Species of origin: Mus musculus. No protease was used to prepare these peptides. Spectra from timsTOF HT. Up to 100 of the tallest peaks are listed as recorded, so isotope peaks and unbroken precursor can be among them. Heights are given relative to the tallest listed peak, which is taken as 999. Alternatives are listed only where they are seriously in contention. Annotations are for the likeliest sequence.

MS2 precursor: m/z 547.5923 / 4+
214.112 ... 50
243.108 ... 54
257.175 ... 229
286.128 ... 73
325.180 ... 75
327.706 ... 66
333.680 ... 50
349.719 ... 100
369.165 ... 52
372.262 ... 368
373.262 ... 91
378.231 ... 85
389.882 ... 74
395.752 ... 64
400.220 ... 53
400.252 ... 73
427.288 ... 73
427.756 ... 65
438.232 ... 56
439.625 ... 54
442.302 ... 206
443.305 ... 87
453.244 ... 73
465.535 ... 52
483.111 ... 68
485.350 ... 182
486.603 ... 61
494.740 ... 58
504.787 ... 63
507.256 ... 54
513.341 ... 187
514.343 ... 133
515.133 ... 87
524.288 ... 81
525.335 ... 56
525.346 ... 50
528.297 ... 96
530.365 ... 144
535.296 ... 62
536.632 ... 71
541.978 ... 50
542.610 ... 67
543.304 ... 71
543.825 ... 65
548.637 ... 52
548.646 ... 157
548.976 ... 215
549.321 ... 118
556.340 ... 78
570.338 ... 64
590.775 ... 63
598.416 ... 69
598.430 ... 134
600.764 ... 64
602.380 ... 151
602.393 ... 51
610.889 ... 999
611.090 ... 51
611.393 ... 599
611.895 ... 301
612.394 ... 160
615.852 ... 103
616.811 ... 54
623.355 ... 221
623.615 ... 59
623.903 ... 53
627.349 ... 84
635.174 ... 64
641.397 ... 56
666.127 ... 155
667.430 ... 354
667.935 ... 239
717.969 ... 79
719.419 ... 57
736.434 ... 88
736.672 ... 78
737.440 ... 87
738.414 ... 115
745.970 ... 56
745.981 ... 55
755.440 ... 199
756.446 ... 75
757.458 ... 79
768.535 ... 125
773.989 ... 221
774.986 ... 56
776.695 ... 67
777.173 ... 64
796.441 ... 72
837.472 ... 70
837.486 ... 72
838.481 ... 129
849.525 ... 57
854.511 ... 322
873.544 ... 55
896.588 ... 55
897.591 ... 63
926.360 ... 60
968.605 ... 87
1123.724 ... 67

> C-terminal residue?
K, lysine.

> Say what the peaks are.
y3 at 372.262 | y4 at 485.350 | y5 at 598.430 | y7 at 768.535 | y8 at 896.588 | y10 at 1123.724 | y11++ at 610.889 | y12++ at 667.430 | y15++ at 773.989 | y17++ at 873.544 | b4 at 442.302 | b5 at 513.341 | b5++ at 257.175 | b6 at 641.397 | b7++ at 349.719 | b8 at 755.440 | b8++ at 378.231 | b9 at 854.511 | b9++ at 427.756 | y11-NH3++ at 602.380 | b8-NH3 at 738.414 | b9-NH3 at 837.486 | int QGG at 243.108 | int PNIQ at 453.244 | int PNIQA at 524.288 | int PNIQAV at 623.355 | y3 isotope at 373.262 | b4 isotope at 443.305 | b5 isotope at 514.343 | y11++ isotope at 611.393 | y11++ 2nd isotope at 611.895 | y11++ 3rd isotope at 612.394 | y12++ isotope at 667.935 | b8 isotope at 756.446 | y8 isotope at 897.591

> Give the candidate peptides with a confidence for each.
KVTIAQGGVLPNIQAVLLPKK - 0.99

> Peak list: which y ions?
y3, y4, y5, y7, y8, y10, y11, y12, y15 and y17.

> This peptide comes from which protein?
Histone H2A type 2-A (Hist2h2aa1, Q6GSS7), residues 100 to 120 (not unique: other genes encoding it, 1).

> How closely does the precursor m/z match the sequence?
The m/z calculates to 547.5951, so the error is -5.2 ppm.